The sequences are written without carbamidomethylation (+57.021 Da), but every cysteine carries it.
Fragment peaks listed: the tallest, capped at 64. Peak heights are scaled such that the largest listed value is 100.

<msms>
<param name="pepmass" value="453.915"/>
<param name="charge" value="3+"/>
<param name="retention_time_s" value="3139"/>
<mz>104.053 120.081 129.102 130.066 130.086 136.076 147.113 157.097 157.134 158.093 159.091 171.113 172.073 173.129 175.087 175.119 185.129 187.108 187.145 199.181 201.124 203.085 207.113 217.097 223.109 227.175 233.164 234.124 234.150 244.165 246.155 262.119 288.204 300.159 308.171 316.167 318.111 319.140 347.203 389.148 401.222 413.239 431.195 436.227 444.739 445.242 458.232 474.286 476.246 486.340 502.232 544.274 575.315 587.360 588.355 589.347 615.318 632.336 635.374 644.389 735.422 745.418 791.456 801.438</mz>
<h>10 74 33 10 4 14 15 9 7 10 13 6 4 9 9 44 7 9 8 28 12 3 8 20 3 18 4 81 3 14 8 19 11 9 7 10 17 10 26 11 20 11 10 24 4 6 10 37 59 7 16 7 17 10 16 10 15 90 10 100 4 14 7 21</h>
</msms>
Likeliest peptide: LLADMAIGVETAR
Estimated confidence: 99%
Chemical formula: C58H102N16O19S; Calculated monoisotopic mass: 1358.7228 Da; Protein's organism: Psylliodes chrysocephalus; Observed mass: 1358.723 Da; Termini: one end was not made by the enzyme; Residues whose order the peaks leave open: A3-D4
Ions assigned:
104.053	imm. M
158.093	y1-NH3
175.119	y1
199.181	a2
227.175	b2
246.155	y2
316.167	int(MAI)
318.111	int(ADM)
347.203	y3
389.148	int(ADMA)
413.239	b4
431.195	int(LADM)
458.232	y4-H2O
476.246	y4
544.274	b5
575.315	y5
615.318	b6
632.336	y6
745.418	y7

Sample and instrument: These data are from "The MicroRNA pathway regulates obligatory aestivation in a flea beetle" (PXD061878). Sample species: Psylliodes chrysocephalus. Recorded for this sample: material: whole body, adult females (pool of 4). Enzyme used for proteolysis: trypsin. Mass spectrometer: Q Exactive. Fragmentation method: HCD.